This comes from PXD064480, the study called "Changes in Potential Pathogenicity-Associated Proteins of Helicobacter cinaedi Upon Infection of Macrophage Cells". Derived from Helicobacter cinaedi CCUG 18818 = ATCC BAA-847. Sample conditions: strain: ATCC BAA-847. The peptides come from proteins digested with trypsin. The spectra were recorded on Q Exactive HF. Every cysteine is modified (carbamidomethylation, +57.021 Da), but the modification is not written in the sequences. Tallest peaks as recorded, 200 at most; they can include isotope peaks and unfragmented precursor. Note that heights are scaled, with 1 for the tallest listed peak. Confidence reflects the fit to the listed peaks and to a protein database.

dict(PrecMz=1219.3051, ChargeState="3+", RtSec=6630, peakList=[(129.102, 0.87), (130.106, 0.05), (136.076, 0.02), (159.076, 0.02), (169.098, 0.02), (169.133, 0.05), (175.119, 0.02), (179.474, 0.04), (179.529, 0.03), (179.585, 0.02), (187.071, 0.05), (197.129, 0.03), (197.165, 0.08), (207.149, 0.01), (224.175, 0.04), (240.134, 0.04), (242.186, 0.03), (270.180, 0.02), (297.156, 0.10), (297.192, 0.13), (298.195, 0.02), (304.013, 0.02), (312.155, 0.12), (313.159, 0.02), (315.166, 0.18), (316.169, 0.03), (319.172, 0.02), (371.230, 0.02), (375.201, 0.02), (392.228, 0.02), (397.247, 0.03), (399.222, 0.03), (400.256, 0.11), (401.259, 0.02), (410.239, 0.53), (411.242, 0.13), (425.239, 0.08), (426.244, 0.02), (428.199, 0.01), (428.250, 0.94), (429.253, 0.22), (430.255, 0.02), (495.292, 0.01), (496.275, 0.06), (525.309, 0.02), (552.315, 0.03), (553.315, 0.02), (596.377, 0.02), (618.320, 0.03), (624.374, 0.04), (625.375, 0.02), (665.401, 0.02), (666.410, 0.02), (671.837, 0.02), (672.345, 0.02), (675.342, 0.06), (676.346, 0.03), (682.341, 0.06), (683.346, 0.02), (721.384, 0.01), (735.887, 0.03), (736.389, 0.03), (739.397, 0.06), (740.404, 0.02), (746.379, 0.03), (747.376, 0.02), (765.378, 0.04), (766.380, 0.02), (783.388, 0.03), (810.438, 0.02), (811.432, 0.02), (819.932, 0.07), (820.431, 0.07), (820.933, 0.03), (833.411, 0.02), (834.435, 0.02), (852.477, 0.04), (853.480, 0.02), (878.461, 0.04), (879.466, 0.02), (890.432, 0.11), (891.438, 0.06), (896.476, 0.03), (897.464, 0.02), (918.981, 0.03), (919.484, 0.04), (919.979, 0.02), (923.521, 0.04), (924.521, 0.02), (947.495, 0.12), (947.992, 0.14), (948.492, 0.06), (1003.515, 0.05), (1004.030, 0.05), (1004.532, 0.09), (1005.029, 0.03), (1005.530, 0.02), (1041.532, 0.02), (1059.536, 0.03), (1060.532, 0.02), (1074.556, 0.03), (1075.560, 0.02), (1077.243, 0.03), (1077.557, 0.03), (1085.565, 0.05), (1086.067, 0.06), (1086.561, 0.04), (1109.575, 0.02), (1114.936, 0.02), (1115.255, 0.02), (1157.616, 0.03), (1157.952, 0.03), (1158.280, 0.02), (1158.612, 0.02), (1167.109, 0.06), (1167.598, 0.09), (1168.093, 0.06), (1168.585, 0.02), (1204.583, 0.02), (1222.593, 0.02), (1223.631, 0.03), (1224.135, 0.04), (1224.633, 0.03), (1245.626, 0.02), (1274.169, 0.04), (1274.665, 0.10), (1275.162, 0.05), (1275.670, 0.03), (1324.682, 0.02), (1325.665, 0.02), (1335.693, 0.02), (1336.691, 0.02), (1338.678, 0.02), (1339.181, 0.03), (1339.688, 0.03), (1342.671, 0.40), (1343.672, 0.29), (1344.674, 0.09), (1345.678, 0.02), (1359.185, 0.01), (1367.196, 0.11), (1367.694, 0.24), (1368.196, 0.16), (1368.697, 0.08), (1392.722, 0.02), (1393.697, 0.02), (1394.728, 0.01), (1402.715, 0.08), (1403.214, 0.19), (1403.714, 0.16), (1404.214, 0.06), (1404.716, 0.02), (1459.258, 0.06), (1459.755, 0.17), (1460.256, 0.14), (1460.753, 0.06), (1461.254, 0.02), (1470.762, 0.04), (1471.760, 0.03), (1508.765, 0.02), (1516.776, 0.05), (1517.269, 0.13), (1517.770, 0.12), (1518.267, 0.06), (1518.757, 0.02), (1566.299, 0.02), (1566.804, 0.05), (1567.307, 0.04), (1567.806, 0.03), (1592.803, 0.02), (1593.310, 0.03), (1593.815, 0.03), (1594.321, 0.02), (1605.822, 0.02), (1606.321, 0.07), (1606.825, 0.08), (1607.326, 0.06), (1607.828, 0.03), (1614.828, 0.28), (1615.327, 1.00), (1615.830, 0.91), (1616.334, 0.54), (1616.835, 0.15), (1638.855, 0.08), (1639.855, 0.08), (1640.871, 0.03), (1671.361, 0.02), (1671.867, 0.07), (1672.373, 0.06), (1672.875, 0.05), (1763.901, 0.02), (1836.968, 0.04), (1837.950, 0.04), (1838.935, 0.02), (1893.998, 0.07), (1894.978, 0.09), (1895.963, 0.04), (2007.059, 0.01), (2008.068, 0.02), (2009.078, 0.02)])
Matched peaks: y1 at 175.119, y3 at 319.172, y6 at 618.320, y7 at 675.342, y8 at 746.379, y9 at 833.411, y10 at 890.432, y11 at 1003.515, y12 at 1074.556, y14 at 1245.626, y15 at 1342.671, y15(2+) at 671.837, y16 at 1470.762, y16(2+) at 735.887, y18 at 1638.855, y18(2+) at 819.932, y20 at 1836.968, y20(2+) at 918.981, y21(2+) at 947.495, y22 at 2007.059, y22(2+) at 1004.030, y23(2+) at 1085.565, y24(2+) at 1167.109, y25(2+) at 1223.631, y26(2+) at 1274.169, y27(2+) at 1338.678, y28(2+) at 1367.196, y29(2+) at 1402.715, y30(2+) at 1459.258, y31(2+) at 1516.776, y32(2+) at 1566.299, y33(2+) at 1614.828, y34(2+) at 1671.361, b2 at 187.071, b3 at 315.166, b4 at 428.250, b5 at 525.309, b6 at 624.374, b7 at 739.397, b8 at 852.477, b9 at 923.521, b11 at 1109.575, b22(2+) at 1157.616, y29-H2O(2+) at 1393.697, y33-H2O(2+) at 1605.822, y33-NH3(2+) at 1606.321, b3-H2O at 297.156, b4-H2O at 410.239, b7-H2O at 721.384, a2 at 159.076, a4 at 400.256, a6 at 596.377, internal PA at 169.098, internal PV-CO at 169.133, internal PV at 197.129, internal KL at 242.186, internal PAK at 297.192, internal PVD at 312.155, internal EKL at 371.230, internal VDLA at 399.222, internal LPVD at 425.239, internal PTPAK at 495.292, internal PVDLA at 496.275, immonium Y at 136.076, internal PAK M+1 at 298.195, internal PVD M+1 at 313.159, b3 M+1 at 316.169, a4 M+1 at 401.259, b4-H2O M+1 at 411.242, internal LPVD M+1 at 426.244, b4 M+1 at 429.253, b4 M+2 at 430.255, b6 M+1 at 625.375, y15(2+) M+1 at 672.345, y7 M+1 at 676.346, y16(2+) M+1 at 736.389, b7 M+1 at 740.404, y8 M+1 at 747.376, y18(2+) M+1 at 820.431, y18(2+) M+2 at 820.933, b8 M+1 at 853.480, y10 M+1 at 891.438, y20(2+) M+1 at 919.484, y20(2+) M+2 at 919.979, b9 M+1 at 924.521, y21(2+) M+1 at 947.992, y21(2+) M+2 at 948.492, y22(2+) M+1 at 1004.532, y22(2+) M+2 at 1005.029, y22(2+) M+3 at 1005.530, y12 M+1 at 1075.560, y23(2+) M+1 at 1086.067, y23(2+) M+2 at 1086.561, y25(2+) M+1 at 1224.135, y25(2+) M+2 at 1224.633, y26(2+) M+1 at 1274.665, y26(2+) M+2 at 1275.162, y26(2+) M+3 at 1275.670, y27(2+) M+1 at 1339.181, y27(2+) M+2 at 1339.688, y15 M+1 at 1343.672, y15 M+2 at 1344.674, y15 M+3 at 1345.678, y28(2+) M+1 at 1367.694, y28(2+) M+2 at 1368.196, y28(2+) M+3 at 1368.697, y29(2+) M+1 at 1403.214, y29(2+) M+2 at 1403.714, y29(2+) M+3 at 1404.214, y30(2+) M+1 at 1459.755, y30(2+) M+2 at 1460.256, y30(2+) M+3 at 1460.753, y16 M+1 at 1471.760, y31(2+) M+1 at 1517.269, y31(2+) M+2 at 1517.770, y31(2+) M+3 at 1518.267, y32(2+) M+1 at 1566.804, y32(2+) M+2 at 1567.307, y32(2+) M+3 at 1567.806, y33-NH3(2+) M+1 at 1606.825, y33-NH3(2+) M+2 at 1607.326, y33-NH3(2+) M+3 at 1607.828, y33(2+) M+1 at 1615.327, y33(2+) M+2 at 1615.830, y33(2+) M+3 at 1616.334, y18 M+1 at 1639.855, y18 M+2 at 1640.871, y22 M+1 at 2008.068, y22 M+2 at 2009.078
Best match: GEKLPVDLAGETIYYLGPTPAKPGNAIGSAGPTTSGR 99%
Modified residues: none
Molecular formula: C162H259N43O53
Error: +1.1 ppm
Explained intensity: 79%
Protein: Fumarate hydratase (HCBAA847_0870, A0AAI8MM29)